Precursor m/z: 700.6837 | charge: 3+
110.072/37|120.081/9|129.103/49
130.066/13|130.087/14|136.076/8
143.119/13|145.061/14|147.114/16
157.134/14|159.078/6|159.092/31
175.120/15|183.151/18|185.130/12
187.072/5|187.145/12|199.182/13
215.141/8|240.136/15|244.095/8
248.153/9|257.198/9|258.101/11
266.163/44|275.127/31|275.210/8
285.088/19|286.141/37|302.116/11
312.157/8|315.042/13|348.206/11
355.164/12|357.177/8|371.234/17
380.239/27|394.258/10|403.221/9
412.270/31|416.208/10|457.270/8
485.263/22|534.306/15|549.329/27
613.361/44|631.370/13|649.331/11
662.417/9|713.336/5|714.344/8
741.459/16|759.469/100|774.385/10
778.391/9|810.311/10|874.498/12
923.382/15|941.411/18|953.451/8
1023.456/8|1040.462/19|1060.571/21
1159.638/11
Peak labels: imm(H) = 110.072, y1-H2O = 129.103, y1-NH3 = 130.087, b2 = 145.061, y1 = 147.114, imm(W) = 159.092, y2-H2O = 257.198, y2 = 275.210, int(PLH) = 348.206, y6^2 = 380.239, y3-H2O = 394.258, int(HHK) = 403.221, y3 = 412.270, int(PLHH) = 485.263, y4 = 549.329, int(PLHHK) = 613.361, y5 = 662.417, y6 = 759.469, b8-H2O = 810.311, y7 = 874.498, b9-H2O = 923.382, b9 = 941.411, b10-NH3 = 1023.456, b10 = 1040.462, y8 = 1060.571, y9 = 1159.638
Possible peptides: {"SGSDDQHTIVWDPLHHKK": "very strong, 99%"}
Elemental formula: C92H138N28O29
Monoisotopic mass: 2099.0185 Da
Explained intensity: 54%
Bonds covered: 10 of 17
Source protein: WD and tetratricopeptide repeats protein 1 (WDTC1, Q8N5D0)
Position in protein: 64-81

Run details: The sample analysed here came from Homo sapiens. Note that fragmentation was by HCD.